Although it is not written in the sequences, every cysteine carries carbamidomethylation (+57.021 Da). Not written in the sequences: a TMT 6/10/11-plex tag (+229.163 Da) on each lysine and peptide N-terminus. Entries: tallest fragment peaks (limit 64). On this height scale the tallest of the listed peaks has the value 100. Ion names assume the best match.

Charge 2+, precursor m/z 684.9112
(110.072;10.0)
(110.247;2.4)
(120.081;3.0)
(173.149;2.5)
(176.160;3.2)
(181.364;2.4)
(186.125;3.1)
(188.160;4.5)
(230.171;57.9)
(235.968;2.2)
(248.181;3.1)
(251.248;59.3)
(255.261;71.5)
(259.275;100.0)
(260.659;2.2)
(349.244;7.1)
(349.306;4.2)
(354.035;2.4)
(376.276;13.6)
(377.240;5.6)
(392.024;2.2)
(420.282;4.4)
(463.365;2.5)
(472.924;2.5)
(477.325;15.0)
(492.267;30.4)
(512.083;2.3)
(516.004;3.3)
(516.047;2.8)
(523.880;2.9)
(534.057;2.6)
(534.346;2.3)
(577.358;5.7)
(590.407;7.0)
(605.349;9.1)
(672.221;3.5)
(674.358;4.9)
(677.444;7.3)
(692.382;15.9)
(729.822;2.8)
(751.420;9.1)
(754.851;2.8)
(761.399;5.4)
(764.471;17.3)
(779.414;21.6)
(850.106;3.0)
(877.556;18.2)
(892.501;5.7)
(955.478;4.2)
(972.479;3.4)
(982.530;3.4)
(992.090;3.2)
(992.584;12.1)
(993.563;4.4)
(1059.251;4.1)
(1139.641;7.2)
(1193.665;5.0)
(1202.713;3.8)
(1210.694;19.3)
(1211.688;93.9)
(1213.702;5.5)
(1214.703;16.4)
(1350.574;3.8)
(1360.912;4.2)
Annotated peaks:
  376.276 y1
  477.325 y2
  590.407 y3
  677.444 y4
  764.471 y5
  877.556 y6
  992.584 y7
  377.240 b1
  492.267 b2
  605.349 b3
  692.382 b4
  779.414 b5
  892.501 b6
  761.399 b5-H2O
  349.244 a1
  577.358 a3
  751.420 a5
  120.081 immonium F
  230.171 cleaved tag
Peptide matches: {"FDLSSITK": "high"}
Modified residues: only the fixed ones | Monoisotopic mass: 1367.8066 Da | Error: +0.9 ppm | Bonds covered: 7 of 7 | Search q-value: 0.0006 | Order not shown by the fragments: none

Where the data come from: The sample was prepared from Mytilus galloprovincialis. Conditions of this sample: run type: fraction series; material: gills; mixed conditions: control, solvent control (acetone) and TDCPP 10 µg/L at 7 and 28 days; extract: high pH reversed-phase peptide fraction; fraction: fraction 7. Protease used: trypsin. Mass spectrometer used: LTQ Orbitrap Elite.